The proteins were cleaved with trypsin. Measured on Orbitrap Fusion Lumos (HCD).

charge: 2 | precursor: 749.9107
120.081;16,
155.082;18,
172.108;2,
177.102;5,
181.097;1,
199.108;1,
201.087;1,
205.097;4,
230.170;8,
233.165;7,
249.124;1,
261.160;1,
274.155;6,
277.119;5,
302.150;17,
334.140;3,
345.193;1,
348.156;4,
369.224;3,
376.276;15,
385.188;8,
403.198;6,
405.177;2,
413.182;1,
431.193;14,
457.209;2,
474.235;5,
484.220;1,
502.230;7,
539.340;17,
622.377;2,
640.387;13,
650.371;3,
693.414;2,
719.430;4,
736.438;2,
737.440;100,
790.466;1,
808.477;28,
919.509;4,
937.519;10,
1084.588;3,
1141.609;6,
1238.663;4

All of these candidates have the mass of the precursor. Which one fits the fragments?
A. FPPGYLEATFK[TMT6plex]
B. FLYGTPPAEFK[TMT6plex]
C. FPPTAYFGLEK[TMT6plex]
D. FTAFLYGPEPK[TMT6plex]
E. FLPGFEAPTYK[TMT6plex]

E fits best.

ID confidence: almost certain, 99%
Fragment matches:
120.081,imm. F
155.082,int PG
177.102,int GF-CO
181.097,int PT-H2O
199.108,int PT
201.087,int EA
205.097,int GF
230.170,whole tag
233.165,a2
249.124,int FE-CO
261.160,b2
277.119,int FE
302.150,int PGF
334.140,int GFE
348.156,int FEA
376.276,y1
405.177,int GFEA
431.193,int PGFE
502.230,int PGFEA
539.340,y2
622.377,y3-H2O
640.387,y3
719.430,y4-H2O
737.440,y4
790.466,y5-H2O
808.477,y5
919.509,y6-H2O
937.519,y6
1084.588,y7
1141.609,y8
1238.663,y9